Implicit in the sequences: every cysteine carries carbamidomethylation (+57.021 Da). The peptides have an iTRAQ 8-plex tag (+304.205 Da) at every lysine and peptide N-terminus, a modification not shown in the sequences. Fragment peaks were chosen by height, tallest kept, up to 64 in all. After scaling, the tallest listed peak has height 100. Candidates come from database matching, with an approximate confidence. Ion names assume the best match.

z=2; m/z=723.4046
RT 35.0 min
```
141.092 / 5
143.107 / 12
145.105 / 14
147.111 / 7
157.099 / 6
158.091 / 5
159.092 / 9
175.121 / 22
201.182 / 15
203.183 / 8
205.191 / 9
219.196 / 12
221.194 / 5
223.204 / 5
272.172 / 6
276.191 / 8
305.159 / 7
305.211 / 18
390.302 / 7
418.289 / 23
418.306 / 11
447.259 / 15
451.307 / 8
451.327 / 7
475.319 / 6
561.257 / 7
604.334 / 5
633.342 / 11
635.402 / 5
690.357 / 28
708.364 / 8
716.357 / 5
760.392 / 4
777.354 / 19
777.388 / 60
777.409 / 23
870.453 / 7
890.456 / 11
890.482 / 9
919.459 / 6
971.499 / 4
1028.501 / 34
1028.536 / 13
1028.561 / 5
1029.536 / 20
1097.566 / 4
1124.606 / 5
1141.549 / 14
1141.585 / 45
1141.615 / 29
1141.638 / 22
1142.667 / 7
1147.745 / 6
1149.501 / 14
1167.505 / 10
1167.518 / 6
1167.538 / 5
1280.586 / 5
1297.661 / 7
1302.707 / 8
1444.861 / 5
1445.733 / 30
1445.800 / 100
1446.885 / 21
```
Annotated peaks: y1 175.121 | y8 870.453 | y9 971.499 | y10 1028.501 | b1 418.289 | b2 475.319 | b9 1124.606 | y1-NH3 158.091 | y2-NH3 305.159 | a1 390.302 | p 1445.800 | tag ion 305.211
Proposed sequence: IGTGSFGTVFR
ID confidence: high, 90%
PTMs: only the fixed ones
Formula: C59[13C]7H104N17[15N]O18
Theoretical neutral mass: 1444.7981 Da
Precursor mass error: -2.4 ppm
Share of listed intensity explained: 27%
Bonds covered: 5 of 10
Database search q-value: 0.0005
Protein match: A-Raf proto-oncogene, serine/threonine kinase (ARAF, A0ABI7VZX4)
Protein positions: 369-379
Organism: Felis catus
Residues the ladder does not order: G4-V9

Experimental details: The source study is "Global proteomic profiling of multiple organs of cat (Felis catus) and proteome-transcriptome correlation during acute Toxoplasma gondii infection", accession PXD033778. The material is from Felis catus. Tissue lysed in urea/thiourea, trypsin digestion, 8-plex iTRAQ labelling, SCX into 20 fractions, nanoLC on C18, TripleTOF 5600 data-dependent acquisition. Experimental condition: time: 7 days post-infection. Digested with trypsin. Spectra were acquired on TripleTOF 5600.